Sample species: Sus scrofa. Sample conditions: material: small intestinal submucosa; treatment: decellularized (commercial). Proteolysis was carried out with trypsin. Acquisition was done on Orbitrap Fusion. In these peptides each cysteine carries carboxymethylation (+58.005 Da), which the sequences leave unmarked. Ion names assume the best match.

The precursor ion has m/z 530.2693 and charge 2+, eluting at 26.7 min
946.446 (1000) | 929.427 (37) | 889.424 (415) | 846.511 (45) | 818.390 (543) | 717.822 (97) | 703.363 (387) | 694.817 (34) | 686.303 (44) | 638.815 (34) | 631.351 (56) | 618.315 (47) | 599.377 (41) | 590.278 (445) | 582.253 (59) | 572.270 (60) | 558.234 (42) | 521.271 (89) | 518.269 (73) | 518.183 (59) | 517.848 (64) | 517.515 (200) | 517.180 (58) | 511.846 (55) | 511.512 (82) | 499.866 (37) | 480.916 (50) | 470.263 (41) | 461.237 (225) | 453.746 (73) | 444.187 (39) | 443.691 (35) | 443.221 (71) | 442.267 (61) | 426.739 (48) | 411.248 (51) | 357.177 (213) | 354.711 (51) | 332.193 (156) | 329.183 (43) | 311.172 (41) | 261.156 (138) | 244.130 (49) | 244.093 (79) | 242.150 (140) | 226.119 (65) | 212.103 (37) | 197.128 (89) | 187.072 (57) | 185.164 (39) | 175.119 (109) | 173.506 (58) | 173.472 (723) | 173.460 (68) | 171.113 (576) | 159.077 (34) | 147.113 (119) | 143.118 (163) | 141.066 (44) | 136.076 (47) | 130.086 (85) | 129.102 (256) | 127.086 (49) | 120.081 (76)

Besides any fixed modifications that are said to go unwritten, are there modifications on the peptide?
No, none to report.

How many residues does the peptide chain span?
Its length is 10 residues.

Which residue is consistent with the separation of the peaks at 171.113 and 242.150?
The residue mass of alanine (A) is 71.037, which matches the gap of 71.037.

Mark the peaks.
y1 +K (147.113); y2 +N (261.156); y3 +A (332.193); y4 +E (461.237); y5 +E (590.278); y6 +L (703.363); y7 +D (818.390); y8 +A (889.424); y9 +G (946.446); b2 +LG (171.113); b3 +A (242.150); b4 +D (357.177); b5 +L (470.263); y1-H2O (129.102); y1-NH3 (130.086); y2-NH3 (244.130); y4-H2O (443.221); y5-H2O (572.270); y9-NH3 (929.427); a2 (143.118); a4 (329.183); a5 (442.267); internal AD-CO (159.077); internal AD (187.072); internal GAD (244.093)

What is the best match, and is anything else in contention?
  LGADLEEANK - almost certain

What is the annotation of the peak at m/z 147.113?
m/z 147.113 is identified as y1, representing the last residue (K), charge 1+.

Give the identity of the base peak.
That peak, m/z 946.446, is y9: the last 9 residues (GADLEEANK), charge 1+.